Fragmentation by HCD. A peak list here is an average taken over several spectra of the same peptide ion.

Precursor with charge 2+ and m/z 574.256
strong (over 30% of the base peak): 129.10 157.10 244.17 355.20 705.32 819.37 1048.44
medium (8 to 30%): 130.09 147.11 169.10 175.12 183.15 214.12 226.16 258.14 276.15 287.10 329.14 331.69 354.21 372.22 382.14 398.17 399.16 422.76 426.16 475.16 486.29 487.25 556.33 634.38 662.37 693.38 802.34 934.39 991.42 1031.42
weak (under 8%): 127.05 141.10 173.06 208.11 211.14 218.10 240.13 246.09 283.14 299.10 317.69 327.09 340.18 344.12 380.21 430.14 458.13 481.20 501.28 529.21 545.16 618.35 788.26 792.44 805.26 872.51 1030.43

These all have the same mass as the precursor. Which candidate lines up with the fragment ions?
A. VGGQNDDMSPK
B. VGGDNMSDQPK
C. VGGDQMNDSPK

Choice B, VGGDNMSDQPK. The number of matched b and y ions is 7 for A, 12 for B and 9 for C.

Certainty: confident
Fragment ions: 147.11 y1 | 244.17 y2 | 372.22 y3 | 487.25 y4 | 705.32 y6 | 819.37 y7 | 934.39 y8 | 991.42 y9 | 1048.44 y10 | 157.10 b2 | 214.12 b3 | 329.14 b4 | 130.09 y1-NH3 | 226.16 y2-H2O | 354.21 y3-H2O | 355.20 y3-NH3 | 802.34 y7-NH3 | 1030.43 y10-H2O | 1031.42 y10-NH3 | 426.16 b5-NH3 | 129.10 a2 | 173.06 int GD | 218.10 int NM-CO | 246.09 int NM | 287.10 int GDN | 344.12 int GGDN